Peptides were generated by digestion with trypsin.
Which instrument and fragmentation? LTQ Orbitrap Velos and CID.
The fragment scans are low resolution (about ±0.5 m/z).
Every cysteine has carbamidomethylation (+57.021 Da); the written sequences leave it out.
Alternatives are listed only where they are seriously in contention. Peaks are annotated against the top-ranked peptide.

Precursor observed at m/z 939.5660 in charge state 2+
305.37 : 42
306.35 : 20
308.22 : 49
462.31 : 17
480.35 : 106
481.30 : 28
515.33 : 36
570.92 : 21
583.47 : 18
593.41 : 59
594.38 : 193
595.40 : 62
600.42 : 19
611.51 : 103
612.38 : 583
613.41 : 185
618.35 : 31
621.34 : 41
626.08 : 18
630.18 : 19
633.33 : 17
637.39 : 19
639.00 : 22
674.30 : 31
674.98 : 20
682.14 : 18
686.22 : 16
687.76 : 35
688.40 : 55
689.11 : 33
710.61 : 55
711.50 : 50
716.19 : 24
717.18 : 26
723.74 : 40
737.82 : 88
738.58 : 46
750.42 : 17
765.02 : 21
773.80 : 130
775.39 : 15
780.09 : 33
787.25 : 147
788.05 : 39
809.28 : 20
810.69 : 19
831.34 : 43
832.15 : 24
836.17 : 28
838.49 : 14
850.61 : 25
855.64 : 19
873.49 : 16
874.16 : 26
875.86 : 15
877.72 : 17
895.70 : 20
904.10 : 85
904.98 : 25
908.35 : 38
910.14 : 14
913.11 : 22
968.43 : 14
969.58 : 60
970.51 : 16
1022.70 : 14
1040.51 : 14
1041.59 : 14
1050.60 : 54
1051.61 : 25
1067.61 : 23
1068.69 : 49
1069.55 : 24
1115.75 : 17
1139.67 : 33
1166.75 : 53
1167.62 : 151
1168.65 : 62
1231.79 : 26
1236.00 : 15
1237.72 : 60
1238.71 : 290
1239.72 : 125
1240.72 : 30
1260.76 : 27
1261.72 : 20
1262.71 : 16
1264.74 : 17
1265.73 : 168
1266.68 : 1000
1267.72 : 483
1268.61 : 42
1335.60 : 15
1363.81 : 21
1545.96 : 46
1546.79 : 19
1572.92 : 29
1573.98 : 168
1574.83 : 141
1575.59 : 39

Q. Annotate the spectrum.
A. y5 515.33, y6 612.38, y7 711.50, y13++ 710.61, b5 621.34, b8 969.58, b9 1068.69, b10 1167.62, b11 1266.68, b12 1363.81, b14 1573.98, y6-H2O 594.38, b9-H2O 1050.60, a5 593.41, a10 1139.67, a11 1238.71, a14 1545.96, y6 13C 613.41, b8 13C 970.51, b9 13C 1069.55, b10 13C 1168.65, b11 13C 1267.72, b14 13C 1574.83

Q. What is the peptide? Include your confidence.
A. SELER[Label:13C(6)]ESK[Label:2H(4)]VVVPPLPGK[Label:2H(4)]
Conf.: almost certain, 99%

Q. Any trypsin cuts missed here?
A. None present.

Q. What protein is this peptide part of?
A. Sorting nexin-3 (SNX3, O60493), residues 79 to 95.

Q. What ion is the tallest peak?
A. The ion at m/z 1266.68 is b11, corresponding to the first 11 residues (SELERESKVVV), charge 1+.

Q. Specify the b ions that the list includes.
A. b5, b8, b9, b10, b11, b12 and b14.